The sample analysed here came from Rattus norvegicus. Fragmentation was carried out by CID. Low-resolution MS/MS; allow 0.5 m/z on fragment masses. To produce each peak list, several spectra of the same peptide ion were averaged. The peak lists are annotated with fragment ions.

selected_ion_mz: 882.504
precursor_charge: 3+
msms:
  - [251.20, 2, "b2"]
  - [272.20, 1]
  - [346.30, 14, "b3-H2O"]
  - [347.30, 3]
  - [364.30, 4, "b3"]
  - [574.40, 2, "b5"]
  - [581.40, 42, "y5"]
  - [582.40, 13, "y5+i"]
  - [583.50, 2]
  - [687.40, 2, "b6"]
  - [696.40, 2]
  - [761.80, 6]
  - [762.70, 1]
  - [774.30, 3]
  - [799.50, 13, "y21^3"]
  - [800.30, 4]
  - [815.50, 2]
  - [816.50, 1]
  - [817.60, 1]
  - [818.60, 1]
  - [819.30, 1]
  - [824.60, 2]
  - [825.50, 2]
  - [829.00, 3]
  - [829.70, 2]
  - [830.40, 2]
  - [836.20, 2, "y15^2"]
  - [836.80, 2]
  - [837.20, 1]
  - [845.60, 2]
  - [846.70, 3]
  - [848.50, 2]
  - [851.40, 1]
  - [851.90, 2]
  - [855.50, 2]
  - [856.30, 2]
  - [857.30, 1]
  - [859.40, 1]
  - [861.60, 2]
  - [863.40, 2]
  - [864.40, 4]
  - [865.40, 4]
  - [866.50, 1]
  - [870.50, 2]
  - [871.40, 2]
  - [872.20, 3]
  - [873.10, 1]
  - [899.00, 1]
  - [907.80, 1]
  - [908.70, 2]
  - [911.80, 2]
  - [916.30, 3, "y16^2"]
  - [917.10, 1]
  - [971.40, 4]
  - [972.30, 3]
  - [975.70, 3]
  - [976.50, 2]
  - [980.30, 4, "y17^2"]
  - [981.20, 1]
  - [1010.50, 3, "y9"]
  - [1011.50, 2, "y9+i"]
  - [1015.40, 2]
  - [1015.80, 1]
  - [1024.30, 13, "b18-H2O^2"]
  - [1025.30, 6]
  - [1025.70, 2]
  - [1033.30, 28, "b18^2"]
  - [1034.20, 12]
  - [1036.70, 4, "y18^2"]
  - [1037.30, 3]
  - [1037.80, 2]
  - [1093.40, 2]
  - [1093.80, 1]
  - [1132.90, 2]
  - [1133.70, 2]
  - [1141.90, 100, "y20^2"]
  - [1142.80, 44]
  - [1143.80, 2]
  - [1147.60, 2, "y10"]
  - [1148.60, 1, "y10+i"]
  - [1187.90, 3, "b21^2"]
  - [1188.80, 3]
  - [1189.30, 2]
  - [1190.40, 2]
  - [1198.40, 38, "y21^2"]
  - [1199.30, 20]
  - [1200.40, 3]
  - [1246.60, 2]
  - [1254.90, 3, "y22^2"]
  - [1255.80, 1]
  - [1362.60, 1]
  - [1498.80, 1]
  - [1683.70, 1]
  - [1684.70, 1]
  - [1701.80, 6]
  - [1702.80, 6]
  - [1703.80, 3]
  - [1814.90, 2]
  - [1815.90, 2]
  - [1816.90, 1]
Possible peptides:
1. HLLPLIQC(cam)PTLIVHGEKDPLVPR | 0.99
Calculated monoisotopic mass: 2644.4887 Da
Explained intensity: 56%